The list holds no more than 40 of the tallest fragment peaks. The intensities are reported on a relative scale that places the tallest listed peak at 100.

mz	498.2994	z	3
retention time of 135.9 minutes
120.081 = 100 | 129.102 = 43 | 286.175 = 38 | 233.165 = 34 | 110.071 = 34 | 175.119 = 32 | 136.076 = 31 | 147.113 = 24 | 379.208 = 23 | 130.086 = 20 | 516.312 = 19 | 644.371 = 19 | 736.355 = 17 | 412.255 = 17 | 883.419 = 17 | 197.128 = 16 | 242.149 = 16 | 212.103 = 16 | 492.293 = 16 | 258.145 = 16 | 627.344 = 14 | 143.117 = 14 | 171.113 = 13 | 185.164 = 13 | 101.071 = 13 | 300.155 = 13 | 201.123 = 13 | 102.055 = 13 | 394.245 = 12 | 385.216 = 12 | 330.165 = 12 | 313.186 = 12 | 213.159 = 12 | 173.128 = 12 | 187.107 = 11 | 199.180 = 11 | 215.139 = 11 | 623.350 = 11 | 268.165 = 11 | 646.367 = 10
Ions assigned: 101.071 -> a_1, 129.102 -> y_1-18, 130.086 -> y_1-17, 147.113 -> y_1, 242.149 -> b_2, 258.145 -> y_2-17, 268.165 -> internal AVP, 313.186 -> b_3, 385.216 -> y_3-18, 394.245 -> b_4-18, 412.255 -> b_4, 492.293 -> p-18^3, 516.312 -> y_4, 623.350 -> b_6, 627.344 -> y_5-17, 644.371 -> y_5
Hits:
#1 QIAVPNLLQLQQK (99%)
Modifications: none; Formula: C67H117N19O19; Mass error: -0.6 ppm; Bond coverage: 7 of 12; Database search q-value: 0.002; Neutral mass: 1491.876 Da

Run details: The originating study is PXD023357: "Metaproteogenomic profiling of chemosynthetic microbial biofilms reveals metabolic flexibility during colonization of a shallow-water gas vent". Experimental condition: organism: microbial mat metagenome (Epsilon- and Gammaproteobacteria); material: filamentous microbial biofilm; setting: shallow-water marine gas vent, about 3 m depth; extract: total protein, Laemmli buffer and urea, in-gel trypsin digest; method: label-free nanoLC-MS/MS, C18, Q Exactive HF, data-dependent acquisition. Cleaved with trypsin.